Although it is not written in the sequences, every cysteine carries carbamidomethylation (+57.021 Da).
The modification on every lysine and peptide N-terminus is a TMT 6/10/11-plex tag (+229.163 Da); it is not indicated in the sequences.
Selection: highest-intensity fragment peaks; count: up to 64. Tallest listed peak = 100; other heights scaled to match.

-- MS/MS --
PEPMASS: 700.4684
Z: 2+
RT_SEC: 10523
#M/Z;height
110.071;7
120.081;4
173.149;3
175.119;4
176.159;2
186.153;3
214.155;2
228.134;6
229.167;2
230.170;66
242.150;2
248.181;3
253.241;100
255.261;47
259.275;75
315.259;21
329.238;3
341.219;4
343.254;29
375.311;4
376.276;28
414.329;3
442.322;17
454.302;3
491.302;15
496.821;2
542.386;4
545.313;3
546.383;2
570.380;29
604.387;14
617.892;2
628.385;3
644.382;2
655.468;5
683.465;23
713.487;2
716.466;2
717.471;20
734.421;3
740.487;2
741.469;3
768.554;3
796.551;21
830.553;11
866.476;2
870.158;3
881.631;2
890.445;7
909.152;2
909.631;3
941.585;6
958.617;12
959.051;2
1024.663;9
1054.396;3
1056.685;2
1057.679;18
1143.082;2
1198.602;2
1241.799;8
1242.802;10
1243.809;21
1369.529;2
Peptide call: IVQILLDK - 80%; alternatively IVQLLIDK - 5%; alternatively IVQLLLDK - 5%; alternatively LVQLLIDK - 5%
Peak identities (best match):
y1 376.276
y2 491.302
y3 604.387
y4 717.471
y5 830.553
y6 958.617
y7 1057.679
b1 343.254
b2 442.322
b3 570.380
b4 683.465
b5 796.551
b6 909.631
b7 1024.663
y6-NH3 941.585
a1 315.259
a2 414.329
a3 542.386
a4 655.468
a5 768.554
int VQI 341.219
int VQIL 454.302
whole tag 230.170

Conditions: The sample derives from Mytilus galloprovincialis. Recorded for this sample: run type: fraction series; material: gills; mixed conditions: control, solvent control (acetone) and TDCPP 10 µg/L at 7 and 28 days; extract: high pH reversed-phase peptide fraction; fraction: fraction 7. The protease used was trypsin. Recorded on LTQ Orbitrap Elite.